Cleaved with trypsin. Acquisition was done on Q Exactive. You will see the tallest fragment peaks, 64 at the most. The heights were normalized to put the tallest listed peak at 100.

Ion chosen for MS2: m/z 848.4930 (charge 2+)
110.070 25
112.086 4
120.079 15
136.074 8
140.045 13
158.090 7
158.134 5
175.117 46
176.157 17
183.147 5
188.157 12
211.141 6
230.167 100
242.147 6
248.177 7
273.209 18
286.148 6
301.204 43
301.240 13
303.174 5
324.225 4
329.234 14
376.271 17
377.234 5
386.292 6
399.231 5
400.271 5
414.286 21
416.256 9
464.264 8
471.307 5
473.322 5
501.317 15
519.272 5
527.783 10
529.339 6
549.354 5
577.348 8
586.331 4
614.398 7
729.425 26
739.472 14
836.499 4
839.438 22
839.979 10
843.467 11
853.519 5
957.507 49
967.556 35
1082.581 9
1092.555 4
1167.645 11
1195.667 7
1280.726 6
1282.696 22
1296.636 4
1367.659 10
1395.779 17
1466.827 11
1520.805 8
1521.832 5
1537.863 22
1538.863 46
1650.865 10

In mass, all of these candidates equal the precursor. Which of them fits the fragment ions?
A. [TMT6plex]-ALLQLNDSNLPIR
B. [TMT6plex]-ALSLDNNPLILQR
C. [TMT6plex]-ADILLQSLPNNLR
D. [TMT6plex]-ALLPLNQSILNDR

The answer is B, [TMT6plex]-ALSLDNNPLILQR. Count the b and y ions that match: 5 for A, 20 for B, 3 for C and 5 for D.

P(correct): 0.99
What each peak is:
175.117  y1+
303.174  y2+
416.256  y3+
529.339  y4+
739.472  y6+
853.519  y7+
967.556  y8+
1082.581  y9+
1195.667  y10+
1282.696  y11+
1395.779  y12+
301.204  b1+
414.286  b2+
501.317  b3+
614.398  b4+
729.425  b5+
843.467  b6+
957.507  b7+
1167.645  b9+
1280.726  b10+
158.090  y1-NH3+
286.148  y2-NH3+
399.231  y3-NH3+
273.209  a1+
386.292  a2+
473.322  a3+
839.979  precursor-NH3++
183.147  PL-CO internal
211.141  PL internal
242.147  LQ internal
324.225  PLI internal
112.086  immonium R-NH3
230.167  whole tag